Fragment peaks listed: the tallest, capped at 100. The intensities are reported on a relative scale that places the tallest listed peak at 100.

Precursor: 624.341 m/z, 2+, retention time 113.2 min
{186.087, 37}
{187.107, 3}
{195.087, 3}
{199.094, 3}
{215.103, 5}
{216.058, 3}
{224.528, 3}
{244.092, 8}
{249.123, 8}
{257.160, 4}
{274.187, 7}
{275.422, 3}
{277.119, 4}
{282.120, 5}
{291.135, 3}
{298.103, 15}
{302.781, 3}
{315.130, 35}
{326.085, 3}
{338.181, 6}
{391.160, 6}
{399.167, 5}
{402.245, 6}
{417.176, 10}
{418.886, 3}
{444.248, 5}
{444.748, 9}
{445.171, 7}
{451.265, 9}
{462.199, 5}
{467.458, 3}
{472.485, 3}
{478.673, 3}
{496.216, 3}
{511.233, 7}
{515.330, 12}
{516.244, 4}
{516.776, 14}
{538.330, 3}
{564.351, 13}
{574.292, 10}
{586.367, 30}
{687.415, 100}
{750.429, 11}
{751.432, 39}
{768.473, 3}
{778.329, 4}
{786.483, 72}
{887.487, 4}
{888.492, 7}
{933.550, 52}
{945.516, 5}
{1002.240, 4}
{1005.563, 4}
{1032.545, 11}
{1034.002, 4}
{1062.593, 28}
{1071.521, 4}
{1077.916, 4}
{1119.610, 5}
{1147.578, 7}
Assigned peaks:
- y6, 687.42
- y7, 786.48
- y8, 933.55
- b2, 186.09
- b3, 315.13
- y5, 586.37
- y9, 1062.59
- b3-NH3, 298.10
- y4, 515.33
- internal EF-CO, 249.12
- internal NE, 244.09
- b4-NH3, 445.17
- y2, 274.19
- y3, 402.25
- internal NEF, 391.16
- b4, 462.20
- internal EF, 277.12
- y2-NH3, 257.16
- y7-H2O, 768.47
Proposed peptide: ANEFVTALQVR, 0.99
Modifications: none
Formula: C55H90N16O17
Matched intensity: 63%
Cleavages seen: 8 of 10
Protein match: RNA polymerase sigma-54 factor (rpoN, Q8KD61)
Position in protein: 333-343
Neutral mass: 1246.667 Da

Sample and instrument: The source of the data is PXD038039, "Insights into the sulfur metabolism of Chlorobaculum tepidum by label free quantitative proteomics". Organism(s): Chlorobaculum tepidum TLS. Experimental condition: material: whole cell lysate; time: 20 hours post incubation. Protein cleavage by trypsin. How were the ions fragmented? By HCD.